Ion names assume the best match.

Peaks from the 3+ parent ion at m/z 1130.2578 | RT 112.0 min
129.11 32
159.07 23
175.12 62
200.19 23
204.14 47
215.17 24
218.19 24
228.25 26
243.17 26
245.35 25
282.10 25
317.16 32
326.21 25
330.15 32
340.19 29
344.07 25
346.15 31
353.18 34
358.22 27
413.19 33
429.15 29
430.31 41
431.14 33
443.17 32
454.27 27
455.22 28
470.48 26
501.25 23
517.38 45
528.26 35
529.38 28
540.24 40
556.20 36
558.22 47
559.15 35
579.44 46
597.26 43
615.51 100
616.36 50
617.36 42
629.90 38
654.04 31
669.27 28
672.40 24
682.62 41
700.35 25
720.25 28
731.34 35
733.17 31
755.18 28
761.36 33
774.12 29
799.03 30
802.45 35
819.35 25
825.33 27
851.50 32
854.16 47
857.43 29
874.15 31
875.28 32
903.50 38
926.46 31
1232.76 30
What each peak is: {"a2": 175.12, "y6": 616.36, "y2": 204.14, "y5": 517.38, "y4": 430.31, "y9": 903.50, "y7": 731.34, "y8": 802.45, "b7": 761.36, "y3": 317.16, "y1-H2O": 129.11, "y12": 1232.76, "b8-NH3": 857.43, "y3^2 or b3^2": 159.07}
Assignment: AMLQDMAILTGGQVISEEVGLSLETADVSLLGK
Certainty: fairly high, 90%
Error: -0.0 ppm; Explained intensity: 25%; Bonds covered: 10 of 32; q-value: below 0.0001; Organism: Mycolicibacterium smegmatis; Order not shown by the fragments: A1-A7, I8-L21, S22-E24, G32-K33

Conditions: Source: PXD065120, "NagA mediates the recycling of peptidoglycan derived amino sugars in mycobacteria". Species of origin: Mycolicibacterium smegmatis. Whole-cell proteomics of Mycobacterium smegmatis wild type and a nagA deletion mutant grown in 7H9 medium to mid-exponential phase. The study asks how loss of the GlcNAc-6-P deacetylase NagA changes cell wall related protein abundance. Recorded for this sample: material: whole cells; medium: Middlebrook 7H9; time: mid-exponential phase (OD600 0.8); genotype: wild type. Protease: trypsin. Run on Orbitrap Fusion. Expect fragment mass errors of up to 0.5 m/z.